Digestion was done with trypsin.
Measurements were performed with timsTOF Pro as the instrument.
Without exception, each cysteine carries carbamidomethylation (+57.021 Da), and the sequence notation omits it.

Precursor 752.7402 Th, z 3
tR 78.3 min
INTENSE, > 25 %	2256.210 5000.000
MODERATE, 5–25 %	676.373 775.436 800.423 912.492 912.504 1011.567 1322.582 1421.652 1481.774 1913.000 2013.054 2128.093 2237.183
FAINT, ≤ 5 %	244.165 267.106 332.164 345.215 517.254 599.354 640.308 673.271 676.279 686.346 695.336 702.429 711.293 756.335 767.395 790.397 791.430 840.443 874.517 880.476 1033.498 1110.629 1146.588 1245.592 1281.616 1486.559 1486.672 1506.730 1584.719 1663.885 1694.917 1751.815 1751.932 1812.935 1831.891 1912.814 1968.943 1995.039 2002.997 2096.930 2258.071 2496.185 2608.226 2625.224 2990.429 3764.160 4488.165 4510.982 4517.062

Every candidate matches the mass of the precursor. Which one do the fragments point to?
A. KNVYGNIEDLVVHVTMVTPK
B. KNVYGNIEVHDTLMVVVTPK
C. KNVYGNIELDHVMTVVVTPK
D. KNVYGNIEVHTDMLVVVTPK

Option A. The b and y ions that match come to 16 for A, 7 for B, 10 for C and 7 for D.

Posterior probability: 0.99
Assignments:
- 244.17: y2+
- 332.16: int. VTM
- 345.22: y3+
- 517.25: b9++
- 676.37: y6+
- 775.44: y7+
- 912.49: y8+
- 1011.57: y9+
- 1033.50: b9+
- 1110.63: y10+
- 1146.59: b10+
- 1481.77: b13+
- 1663.89: b15-H2O+
- 1694.92: y15+
- 1751.93: y16+
- 1812.94: b16+
- 1995.04: b18-H2O+
- 2013.05: b18+
- 2128.09: y19+
- 2256.21: p+